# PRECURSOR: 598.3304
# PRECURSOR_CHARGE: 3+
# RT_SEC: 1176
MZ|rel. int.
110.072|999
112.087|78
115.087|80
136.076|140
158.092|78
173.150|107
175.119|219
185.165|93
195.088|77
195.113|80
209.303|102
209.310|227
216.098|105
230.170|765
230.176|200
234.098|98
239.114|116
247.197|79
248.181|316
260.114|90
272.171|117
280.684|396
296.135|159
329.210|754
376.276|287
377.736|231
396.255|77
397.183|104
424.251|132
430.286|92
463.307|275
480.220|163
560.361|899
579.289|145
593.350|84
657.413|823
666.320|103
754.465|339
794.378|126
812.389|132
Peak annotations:
110.07 → Imm-H
195.11 → internal PP
216.10 → internal SQ
230.17 → intact tag
239.11 → internal TH
272.17 → y3-17^2+
280.68 → y3^2+
296.14 → b3
329.21 → y4^2+
376.28 → y1
377.74 → y5^2+
397.18 → b4
463.31 → y2
480.22 → b5-18
560.36 → y3
579.29 → b6-18
657.41 → y4
666.32 → b7-18
754.47 → y5
794.38 → b8-18
812.39 → b8
Rank 1: GTHTTVSQVQPPPSK[TMT6plex]
Confidence: 99%
Modified residues: a TMT 6/10/11-plex tag on K15
Calculated monoisotopic mass: 1791.9682 Da
Share of listed intensity explained: 75%
Protein match: NCK-interacting protein with SH3 domain (NCKIPSD, Q9NZQ3)
Residues the ladder does not order: G1-H3, T5-Q8, V9-Q10

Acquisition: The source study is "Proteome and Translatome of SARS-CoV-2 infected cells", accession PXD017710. This one is from Homo sapiens. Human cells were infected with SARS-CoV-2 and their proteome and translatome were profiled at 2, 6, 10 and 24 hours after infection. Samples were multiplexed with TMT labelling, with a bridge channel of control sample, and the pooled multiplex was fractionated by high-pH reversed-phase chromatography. Experimental condition: run type: fraction series; material: cells; fraction: 8. The proteins underwent trypsin digestion. How were the spectra acquired? On Q Exactive HF, using HCD.